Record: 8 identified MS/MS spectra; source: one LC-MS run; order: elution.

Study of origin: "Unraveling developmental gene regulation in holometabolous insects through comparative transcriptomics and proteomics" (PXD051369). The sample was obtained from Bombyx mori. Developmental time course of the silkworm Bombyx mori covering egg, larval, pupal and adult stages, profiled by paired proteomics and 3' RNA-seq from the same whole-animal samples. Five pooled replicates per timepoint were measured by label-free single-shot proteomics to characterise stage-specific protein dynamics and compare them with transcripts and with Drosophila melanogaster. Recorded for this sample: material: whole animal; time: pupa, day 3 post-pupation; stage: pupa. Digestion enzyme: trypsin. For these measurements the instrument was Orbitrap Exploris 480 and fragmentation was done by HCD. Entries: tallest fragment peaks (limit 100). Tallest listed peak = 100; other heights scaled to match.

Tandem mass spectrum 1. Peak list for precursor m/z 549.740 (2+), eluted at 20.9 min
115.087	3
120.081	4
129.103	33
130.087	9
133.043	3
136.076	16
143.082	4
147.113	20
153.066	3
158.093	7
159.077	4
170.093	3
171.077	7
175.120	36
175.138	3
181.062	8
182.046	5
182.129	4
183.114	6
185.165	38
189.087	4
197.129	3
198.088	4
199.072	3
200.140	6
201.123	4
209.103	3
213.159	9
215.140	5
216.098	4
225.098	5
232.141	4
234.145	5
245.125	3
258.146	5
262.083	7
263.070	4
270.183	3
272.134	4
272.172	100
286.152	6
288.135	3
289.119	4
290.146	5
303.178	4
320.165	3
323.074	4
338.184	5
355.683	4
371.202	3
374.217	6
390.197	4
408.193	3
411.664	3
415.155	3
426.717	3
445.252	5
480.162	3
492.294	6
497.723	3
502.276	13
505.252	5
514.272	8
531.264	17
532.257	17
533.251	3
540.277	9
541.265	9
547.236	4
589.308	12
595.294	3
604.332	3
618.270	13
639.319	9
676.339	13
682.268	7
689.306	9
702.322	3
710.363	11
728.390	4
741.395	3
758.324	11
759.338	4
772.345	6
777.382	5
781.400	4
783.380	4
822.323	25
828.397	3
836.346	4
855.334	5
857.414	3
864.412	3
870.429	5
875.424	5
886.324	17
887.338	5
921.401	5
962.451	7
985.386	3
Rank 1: IVGM(+15.99)C(+57.02)NNM(+15.99)K
Conf.: 0.90
Observed mass: 1097.465 Da
Identified fragments: 129.103 [y(1)-H2O], 130.087 [y(1)-NH3], 133.043 [C(cam) immonium], 147.113 [y(1)], 185.165 [a(2)], 213.159 [b(2)], 270.183 [b(3)], 408.193 [y(3)], 415.155 [y(6)++], 618.270 [y(5)-CH4SO], 682.268 [y(5)], 822.323 [y(7)-CH4SO], 886.324 [y(7)], 921.401 [y(8)-CH4SO], 985.386 [y(8)]

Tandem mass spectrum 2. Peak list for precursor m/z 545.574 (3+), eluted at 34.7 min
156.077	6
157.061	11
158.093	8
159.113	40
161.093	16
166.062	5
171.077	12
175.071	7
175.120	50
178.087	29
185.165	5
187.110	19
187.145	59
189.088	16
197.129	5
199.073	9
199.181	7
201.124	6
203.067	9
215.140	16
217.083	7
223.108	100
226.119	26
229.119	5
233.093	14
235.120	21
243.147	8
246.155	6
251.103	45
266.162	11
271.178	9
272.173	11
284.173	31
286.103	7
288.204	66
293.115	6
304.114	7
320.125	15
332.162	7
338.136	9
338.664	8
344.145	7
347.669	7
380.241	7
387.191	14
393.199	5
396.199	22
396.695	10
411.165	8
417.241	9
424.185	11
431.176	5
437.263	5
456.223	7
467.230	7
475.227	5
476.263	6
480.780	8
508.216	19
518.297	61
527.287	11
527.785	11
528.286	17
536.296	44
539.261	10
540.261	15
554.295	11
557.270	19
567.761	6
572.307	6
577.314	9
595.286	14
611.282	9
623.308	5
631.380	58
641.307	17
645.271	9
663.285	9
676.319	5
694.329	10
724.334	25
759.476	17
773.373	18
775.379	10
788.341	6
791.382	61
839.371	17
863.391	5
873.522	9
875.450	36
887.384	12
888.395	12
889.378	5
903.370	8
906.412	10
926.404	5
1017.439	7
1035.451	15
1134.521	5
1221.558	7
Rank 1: YSYSVEDPHTGDHK
Conf.: 0.99
Observed mass: 1633.700 Da
Identified fragments: 223.108 [a(2)], 233.093 [b(2)-H2O], 251.103 [b(2)], 266.162 [y(2)-H2O], 284.173 [y(2)], 320.125 [internal SYS-H2O], 338.136 [internal SYS], 338.664 [y(6)-H2O++], 344.145 [internal VED], 347.669 [y(6)++], 387.191 [y(7)-H2O++], 396.199 [y(7)++], 411.165 [internal HTGD], 431.176 [internal SVED], 456.223 [y(4)], 508.216 [internal PHTGD], 539.261 [y(5)-H2O], 557.270 [y(5)], 567.761 [y(10)++], 611.282 [y(11)++], 676.319 [y(6)-H2O], 694.329 [y(6)], 773.373 [y(7)-H2O], 791.382 [y(7)], 888.395 [y(8)-H2O], 889.378 [y(8)-NH3], 906.412 [y(8)], 1017.439 [y(9)-H2O], 1035.451 [y(9)], 1134.521 [y(10)], 1221.558 [y(11)]
Another precursor seems to contribute: ESNKITELR [z=2] - 175.120 [y(1)], 217.083 [b(2)], 288.204 [y(2)], 518.297 [y(4)], 572.307 [b(5)], 631.380 [y(5)], 759.476 [y(6)], 873.522 [y(7)]

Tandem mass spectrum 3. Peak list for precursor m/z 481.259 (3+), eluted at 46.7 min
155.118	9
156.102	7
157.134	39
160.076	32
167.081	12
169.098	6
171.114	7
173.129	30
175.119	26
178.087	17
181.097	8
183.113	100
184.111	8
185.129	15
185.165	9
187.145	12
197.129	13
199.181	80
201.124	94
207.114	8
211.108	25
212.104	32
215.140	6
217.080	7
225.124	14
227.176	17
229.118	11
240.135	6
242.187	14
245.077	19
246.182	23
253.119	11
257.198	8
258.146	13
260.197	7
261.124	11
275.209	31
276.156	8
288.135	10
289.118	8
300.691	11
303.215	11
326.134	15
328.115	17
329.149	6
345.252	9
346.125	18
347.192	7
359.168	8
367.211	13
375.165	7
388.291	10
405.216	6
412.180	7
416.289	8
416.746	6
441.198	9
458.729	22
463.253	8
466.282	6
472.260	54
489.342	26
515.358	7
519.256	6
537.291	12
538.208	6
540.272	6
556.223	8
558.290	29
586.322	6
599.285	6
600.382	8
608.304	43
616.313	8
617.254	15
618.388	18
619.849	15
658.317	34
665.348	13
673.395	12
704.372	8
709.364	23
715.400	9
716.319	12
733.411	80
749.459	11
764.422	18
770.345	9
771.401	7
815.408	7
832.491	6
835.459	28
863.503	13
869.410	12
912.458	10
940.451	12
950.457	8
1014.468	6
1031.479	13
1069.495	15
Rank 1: LIAIDSRDPNAEK
Conf.: 0.90
Observed mass: 1440.755 Da
Identified fragments: 199.181 [a(2)], 227.176 [b(2)], 258.146 [y(2)-H2O], 276.156 [y(2)], 347.192 [y(3)], 458.729 [y(8)++], 558.290 [y(5)], 608.304 [y(11)++], 1031.479 [y(9)]

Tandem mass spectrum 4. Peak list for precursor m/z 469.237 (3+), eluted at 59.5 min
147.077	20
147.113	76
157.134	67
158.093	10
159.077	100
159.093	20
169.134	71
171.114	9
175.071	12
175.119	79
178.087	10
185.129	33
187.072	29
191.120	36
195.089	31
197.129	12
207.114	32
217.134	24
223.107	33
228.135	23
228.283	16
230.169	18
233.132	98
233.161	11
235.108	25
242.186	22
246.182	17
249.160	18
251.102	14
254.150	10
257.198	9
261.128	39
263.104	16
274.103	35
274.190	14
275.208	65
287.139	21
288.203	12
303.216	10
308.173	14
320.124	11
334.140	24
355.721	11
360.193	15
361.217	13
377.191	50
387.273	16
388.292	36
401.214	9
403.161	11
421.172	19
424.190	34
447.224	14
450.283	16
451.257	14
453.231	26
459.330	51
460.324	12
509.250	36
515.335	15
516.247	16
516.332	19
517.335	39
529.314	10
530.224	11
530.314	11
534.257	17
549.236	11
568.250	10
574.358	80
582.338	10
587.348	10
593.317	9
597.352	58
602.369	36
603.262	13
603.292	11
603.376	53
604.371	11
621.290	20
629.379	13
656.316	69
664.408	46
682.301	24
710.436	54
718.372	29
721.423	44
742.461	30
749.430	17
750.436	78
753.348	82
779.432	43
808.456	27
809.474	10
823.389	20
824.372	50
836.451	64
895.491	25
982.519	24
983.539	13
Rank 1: M(+15.99)LYSSSFDALKK
Conf.: 0.90
Source protein: Actin-depolymerizing factor 1 (100101180, Q1HPP5); Protein's organism: Bombyx mori; Observed mass: 1404.689 Da
Identified fragments: 147.113 [y(1)], 197.129 [b(2)-CH4SO], 230.169 [y(4)++], 233.132 [a(2)], 257.198 [y(2)-H2O], 261.128 [b(2)], 275.208 [y(2)], 334.140 [internal FDA], 360.193 [b(3)-CH4SO], 361.217 [y(6)++], 388.292 [y(3)], 421.172 [internal SFDA], 424.190 [b(3)], 447.224 [b(4)-CH4SO], 459.330 [y(4)], 534.257 [b(5)-CH4SO], 574.358 [y(5)], 621.290 [b(6)-CH4SO], 721.423 [y(6)], 808.456 [y(7)], 895.491 [y(8)], 982.519 [y(9)]

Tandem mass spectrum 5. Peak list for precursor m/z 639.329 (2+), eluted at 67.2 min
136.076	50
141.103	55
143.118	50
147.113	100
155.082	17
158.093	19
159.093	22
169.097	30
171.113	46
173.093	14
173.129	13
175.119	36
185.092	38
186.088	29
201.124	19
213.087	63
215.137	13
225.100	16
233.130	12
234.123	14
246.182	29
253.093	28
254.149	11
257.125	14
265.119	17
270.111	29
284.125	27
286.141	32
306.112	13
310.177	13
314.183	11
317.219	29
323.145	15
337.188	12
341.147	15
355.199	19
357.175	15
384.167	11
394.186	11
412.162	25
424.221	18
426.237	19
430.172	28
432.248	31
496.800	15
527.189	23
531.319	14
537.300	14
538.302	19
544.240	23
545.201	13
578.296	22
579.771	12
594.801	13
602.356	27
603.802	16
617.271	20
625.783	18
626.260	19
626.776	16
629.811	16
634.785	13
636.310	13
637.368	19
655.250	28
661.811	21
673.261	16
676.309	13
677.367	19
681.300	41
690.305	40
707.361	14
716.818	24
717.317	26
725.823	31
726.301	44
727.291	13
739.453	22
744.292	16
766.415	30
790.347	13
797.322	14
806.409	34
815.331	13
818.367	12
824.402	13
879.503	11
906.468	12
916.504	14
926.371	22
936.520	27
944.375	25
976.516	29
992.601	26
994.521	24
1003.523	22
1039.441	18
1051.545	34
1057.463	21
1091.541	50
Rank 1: DPATDQLINYK
Conf.: 0.90
Observed mass: 1276.643 Da
Identified fragments: 136.076 [Y immonium], 147.113 [y(1)], 185.092 [a(2)], 213.087 [b(2)], 284.125 [b(3)], 310.177 [y(2)], 424.221 [y(3)], 537.300 [y(4)], 976.516 [y(8)-H2O], 994.521 [y(8)]
Another precursor seems to contribute: EYHDQAAEIHGQAVNAAEDHSWQAVDAVK [z=5] - 246.182 [y(2)], 317.219 [y(3)], 430.172 [b(3)], 432.248 [y(4)], 531.319 [y(5)], 545.201 [b(4)], 602.356 [y(6)], 673.261 [b(5)], 744.292 [b(6)], 815.331 [b(7)], 944.375 [b(8)], 1003.523 [y(9)], 1057.463 [b(9)]

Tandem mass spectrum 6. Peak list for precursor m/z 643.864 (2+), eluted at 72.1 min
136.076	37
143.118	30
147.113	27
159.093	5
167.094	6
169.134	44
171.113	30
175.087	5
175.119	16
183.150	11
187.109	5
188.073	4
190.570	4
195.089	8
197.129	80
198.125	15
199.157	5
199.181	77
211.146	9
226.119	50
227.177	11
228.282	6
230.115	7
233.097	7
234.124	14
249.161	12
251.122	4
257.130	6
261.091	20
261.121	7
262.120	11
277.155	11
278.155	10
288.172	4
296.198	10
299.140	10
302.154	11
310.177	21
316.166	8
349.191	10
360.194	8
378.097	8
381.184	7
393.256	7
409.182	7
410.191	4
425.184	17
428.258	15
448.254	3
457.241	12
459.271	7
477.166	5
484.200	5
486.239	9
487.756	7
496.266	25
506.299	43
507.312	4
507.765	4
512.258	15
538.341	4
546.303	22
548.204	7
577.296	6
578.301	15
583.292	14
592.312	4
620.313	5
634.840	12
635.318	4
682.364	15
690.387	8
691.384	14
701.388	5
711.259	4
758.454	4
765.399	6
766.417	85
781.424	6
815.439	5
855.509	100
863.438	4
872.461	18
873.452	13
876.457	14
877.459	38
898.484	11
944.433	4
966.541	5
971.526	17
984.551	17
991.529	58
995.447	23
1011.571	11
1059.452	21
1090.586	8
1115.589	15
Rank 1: VPVPQPYPVYK
Conf.: 0.99
Source protein: Putative cuticle protein (BmorCPG13, C0H6E0); Protein's organism: Bombyx mori; Observed mass: 1285.713 Da
Identified fragments: 136.076 [Y immonium], 147.113 [y(1)], 169.134 [a(2)], 197.129 [b(2)], 296.198 [b(3)], 310.177 [y(2)], 360.194 [internal YPV], 486.239 [internal PQPY], 487.756 [y(8)-NH3++], 496.266 [y(8)++], 506.299 [y(4)], 620.313 [internal PYPVY], 766.417 [y(6)], 781.424 [b(7)], 991.529 [y(8)]
Another precursor seems to contribute: LIDDM(+15.99)VAYAMK [z=2] - 227.177 [b(2)], 278.155 [y(2)], 349.191 [y(3)], 512.258 [y(4)], 583.292 [y(5)], 682.364 [y(6)], 1059.452 [y(9)]

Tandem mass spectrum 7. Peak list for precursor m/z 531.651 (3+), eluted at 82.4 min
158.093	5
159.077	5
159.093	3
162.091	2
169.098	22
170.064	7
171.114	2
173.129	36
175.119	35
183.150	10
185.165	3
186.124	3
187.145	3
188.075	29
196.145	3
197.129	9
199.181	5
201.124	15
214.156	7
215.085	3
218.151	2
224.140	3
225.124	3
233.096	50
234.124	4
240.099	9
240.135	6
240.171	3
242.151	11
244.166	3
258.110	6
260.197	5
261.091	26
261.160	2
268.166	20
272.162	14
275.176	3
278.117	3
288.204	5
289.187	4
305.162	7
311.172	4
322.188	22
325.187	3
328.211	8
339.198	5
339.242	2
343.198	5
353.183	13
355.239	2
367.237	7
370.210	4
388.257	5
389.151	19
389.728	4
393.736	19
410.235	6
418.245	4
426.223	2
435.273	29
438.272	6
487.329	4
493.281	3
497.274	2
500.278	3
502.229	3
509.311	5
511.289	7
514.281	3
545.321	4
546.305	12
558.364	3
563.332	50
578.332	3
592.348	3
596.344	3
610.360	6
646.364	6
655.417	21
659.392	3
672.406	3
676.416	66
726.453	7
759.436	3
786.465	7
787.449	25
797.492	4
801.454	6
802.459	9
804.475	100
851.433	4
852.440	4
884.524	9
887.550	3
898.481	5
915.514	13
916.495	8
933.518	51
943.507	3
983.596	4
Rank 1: TVAAPAVVSAAPAVVAAK
Conf.: 0.99
Source protein: Putative cuticle protein (BmorCPR59, C0H6Q1); Protein's organism: Bombyx mori; Observed mass: 1591.931 Da
Identified fragments: 173.129 [a(2)], 201.124 [b(2)], 218.151 [y(2)], 244.166 [y(5)++], 272.162 [b(3)], 289.187 [y(3)], 325.187 [b(4)-H2O], 328.211 [y(7)++], 343.198 [b(4)], 388.257 [y(4)], 487.329 [y(5)], 493.281 [b(6)-H2O], 511.289 [b(6)], 558.364 [y(6)], 592.348 [b(7)-H2O], 610.360 [b(7)], 655.417 [y(7)], 726.453 [y(8)], 797.492 [y(9)], 884.524 [y(10)], 983.596 [y(11)]

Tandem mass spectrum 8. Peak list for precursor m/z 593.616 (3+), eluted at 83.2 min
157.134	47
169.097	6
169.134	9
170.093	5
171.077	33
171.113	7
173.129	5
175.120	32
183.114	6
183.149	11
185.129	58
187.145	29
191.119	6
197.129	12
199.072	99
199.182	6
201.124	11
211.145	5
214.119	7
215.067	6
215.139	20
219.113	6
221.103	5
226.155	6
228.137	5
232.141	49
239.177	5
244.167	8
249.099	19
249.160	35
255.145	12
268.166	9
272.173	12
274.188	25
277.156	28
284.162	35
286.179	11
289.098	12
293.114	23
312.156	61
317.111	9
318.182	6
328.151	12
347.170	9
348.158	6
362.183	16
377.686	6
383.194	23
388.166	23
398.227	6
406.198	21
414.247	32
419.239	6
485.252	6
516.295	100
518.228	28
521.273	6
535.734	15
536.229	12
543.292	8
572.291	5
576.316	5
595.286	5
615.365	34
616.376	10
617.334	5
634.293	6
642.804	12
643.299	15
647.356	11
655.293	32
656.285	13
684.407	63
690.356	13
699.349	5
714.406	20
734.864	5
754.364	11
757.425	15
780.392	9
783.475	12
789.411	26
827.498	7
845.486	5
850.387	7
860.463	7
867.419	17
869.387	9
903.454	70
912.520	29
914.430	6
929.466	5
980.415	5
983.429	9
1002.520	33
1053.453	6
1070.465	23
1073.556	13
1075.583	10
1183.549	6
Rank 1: LFHSPEFAC(+57.02)FEPAAR
Conf.: 0.90
Source protein: Uncharacterized protein (A0A8R2R7M9); Protein's organism: Bombyx mori; Observed mass: 1777.826 Da
Identified fragments: 175.120 [y(1)], 347.170 [b(6)-H2O++], 398.227 [b(3)], 414.247 [y(4)], 485.252 [b(4)], 536.229 [b(9)-H2O++], 543.292 [y(5)], 690.356 [y(6)], 850.387 [y(7)], 929.466 [b(8)]